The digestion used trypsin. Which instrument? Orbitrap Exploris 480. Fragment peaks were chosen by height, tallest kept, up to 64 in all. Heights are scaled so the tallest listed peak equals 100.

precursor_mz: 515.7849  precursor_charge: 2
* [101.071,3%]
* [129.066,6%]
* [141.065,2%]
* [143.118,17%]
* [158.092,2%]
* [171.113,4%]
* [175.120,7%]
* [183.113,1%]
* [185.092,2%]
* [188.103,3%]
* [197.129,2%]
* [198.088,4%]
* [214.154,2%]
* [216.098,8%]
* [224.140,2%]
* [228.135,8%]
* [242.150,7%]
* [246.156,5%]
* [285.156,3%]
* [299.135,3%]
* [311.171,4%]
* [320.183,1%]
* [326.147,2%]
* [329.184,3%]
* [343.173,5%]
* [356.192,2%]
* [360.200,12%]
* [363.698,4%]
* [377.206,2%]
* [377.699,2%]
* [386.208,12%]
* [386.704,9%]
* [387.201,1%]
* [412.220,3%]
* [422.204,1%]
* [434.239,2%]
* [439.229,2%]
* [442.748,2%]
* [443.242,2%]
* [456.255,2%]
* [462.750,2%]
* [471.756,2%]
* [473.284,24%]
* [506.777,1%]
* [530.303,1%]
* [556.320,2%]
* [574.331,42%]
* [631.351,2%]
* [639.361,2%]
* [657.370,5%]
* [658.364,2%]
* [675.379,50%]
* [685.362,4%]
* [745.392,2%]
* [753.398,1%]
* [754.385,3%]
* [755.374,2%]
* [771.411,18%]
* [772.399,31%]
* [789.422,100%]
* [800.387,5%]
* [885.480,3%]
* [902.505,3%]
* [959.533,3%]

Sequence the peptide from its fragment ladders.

Precursor neutral mass is 1029.555 Da (m/z 515.7849, charge state 2+).

y ions read from the C-terminal end; the starting point is water plus a proton (19.018):
y1 175.120: +156.102 = R
y2 246.156: +71.036 = A
y3 360.200: +114.044 = N
y4 473.284: +113.084 = L/I
y5 574.331: +101.047 = T
y6 675.379: +101.048 = T
y7 789.422: +114.043 = N
y8 902.505: +113.083 = L/I
y9 959.533: +57.028 = G
Whole peptide (MH+) minus the last y ion: 71.03 = A

With a proton (1.007) as the starting point, the b ladder from the N-terminus reads:
b ion 129.066: +128.059 = perhaps Q, or A + G (order unknown)
b ion 242.150: +113.084 = L/I
b ion 356.192: +114.042 = N

AGINTTLNAR, calculated mass 1029.557 Da, is the peptide that was matched. These steps cannot tell L from I.

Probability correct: 0.99
Marked peaks:
175.120: y1
246.156: y2
360.200: y3
473.284: y4
574.331: y5
675.379: y6
789.422: y7
902.505: y8
959.533: y9
129.066: b2
242.150: b3
356.192: b4
158.092: y1-NH3
343.173: y3-NH3
456.255: y4-NH3
556.320: y5-H2O
657.370: y6-H2O
771.411: y7-H2O
772.399: y7-NH3
386.208: y7-H2O^2+
386.704: y7-NH3^2+
885.480: y8-NH3
442.748: y8-H2O^2+
443.242: y8-NH3^2+
471.756: y9-NH3^2+
224.140: b3-H2O
439.229: b5-H2O
101.071: a2
214.154: a3
506.777: precursor-H2O^2+
143.118: int GI-CO
171.113: int GI
188.103: int NT-CO
198.088: int NT-H2O
216.098: int NT
228.135: int IN
285.156: int GIN
311.171: int INT-H2O
329.184: int INT